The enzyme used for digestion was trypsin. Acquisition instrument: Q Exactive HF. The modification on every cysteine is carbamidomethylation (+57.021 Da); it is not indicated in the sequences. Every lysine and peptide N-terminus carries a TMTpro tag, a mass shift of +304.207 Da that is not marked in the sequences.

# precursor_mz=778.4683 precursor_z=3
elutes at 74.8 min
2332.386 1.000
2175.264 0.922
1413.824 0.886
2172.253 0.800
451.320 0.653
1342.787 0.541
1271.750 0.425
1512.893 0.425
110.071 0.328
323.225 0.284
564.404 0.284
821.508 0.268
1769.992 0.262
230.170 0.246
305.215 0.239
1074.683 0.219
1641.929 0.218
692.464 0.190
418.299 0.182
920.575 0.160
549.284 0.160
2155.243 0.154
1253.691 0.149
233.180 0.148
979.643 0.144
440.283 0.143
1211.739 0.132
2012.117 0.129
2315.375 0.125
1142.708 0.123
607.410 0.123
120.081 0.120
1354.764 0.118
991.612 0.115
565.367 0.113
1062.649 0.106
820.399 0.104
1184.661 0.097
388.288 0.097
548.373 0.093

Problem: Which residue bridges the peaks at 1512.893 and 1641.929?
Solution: They sit 129.036 apart, and that matches glutamate (E) (residue mass 129.043).

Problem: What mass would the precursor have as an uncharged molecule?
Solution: The calculation (m/z − 1.00728) × 3 returns 2332.383 Da.

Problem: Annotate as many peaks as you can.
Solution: 451.320 = y1 +K, 564.404 = y2 +L, 692.464 = y3 +Q, 821.508 = y4 +E, 920.575 = y5 +V, 991.612 = y6 +A, 1062.649 = y7 +A, 1354.764 = y9 +YE, 418.299 = b1 +L, 979.643 = b3 +KE, 1142.708 = b4 +Y, 1271.750 = b5 +E, 1342.787 = b6 +A, 1413.824 = b7 +A, 1512.893 = b8 +V, 1641.929 = b9 +E, 1769.992 = b10 +Q, 305.215 = whole tag

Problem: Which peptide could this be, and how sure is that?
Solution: LKEYEAAVEQLK, probability 99%

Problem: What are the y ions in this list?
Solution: y1, y2, y3, y4, y5, y6, y7 and y9.

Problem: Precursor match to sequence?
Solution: Theoretical m/z 778.4681; mass error +0.3 ppm.

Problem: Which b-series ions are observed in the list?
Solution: b1, b3, b4, b5, b6, b7, b8, b9 and b10.

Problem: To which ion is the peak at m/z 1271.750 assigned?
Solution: For m/z 1271.750, the assignment is b5: the first 5 residues (LKEYE), charge 1+.